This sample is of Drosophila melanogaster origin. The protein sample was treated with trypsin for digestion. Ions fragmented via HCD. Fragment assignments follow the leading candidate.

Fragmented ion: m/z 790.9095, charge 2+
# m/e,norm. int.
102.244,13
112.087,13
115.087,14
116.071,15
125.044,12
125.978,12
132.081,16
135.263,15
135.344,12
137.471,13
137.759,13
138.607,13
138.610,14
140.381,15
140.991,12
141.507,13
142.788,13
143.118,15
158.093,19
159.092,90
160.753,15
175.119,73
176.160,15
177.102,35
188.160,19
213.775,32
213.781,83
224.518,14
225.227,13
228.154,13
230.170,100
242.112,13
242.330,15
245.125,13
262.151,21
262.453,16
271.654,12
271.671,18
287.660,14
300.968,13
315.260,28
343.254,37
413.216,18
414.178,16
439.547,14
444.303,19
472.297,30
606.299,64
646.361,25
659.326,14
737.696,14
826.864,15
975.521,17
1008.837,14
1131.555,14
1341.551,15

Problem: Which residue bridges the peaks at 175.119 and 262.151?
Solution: A residue mass of 87.032, that of serine (S), matches the observed gap of 87.032.

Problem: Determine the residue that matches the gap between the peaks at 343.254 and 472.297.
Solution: Observed difference: 129.043. Matching residue: glutamate (E). Residue mass: 129.043.

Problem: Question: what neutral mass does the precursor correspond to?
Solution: Evaluating 2 × (m/z − 1.00728) gives 1579.804 Da.

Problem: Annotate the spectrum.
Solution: [(175.119, "y1"), (262.151, "y2"), (606.299, "y5"), (343.254, "b1"), (472.297, "b2"), (646.361, "b4"), (975.521, "b7"), (158.093, "y1-NH3"), (245.125, "y2-NH3"), (315.260, "a1"), (444.303, "a2"), (112.087, "Imm-R-NH3"), (159.092, "Imm-W"), (230.170, "intact tag")]

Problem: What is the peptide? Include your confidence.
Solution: [TMT6plex]-LESSLTDASWSR [0.99]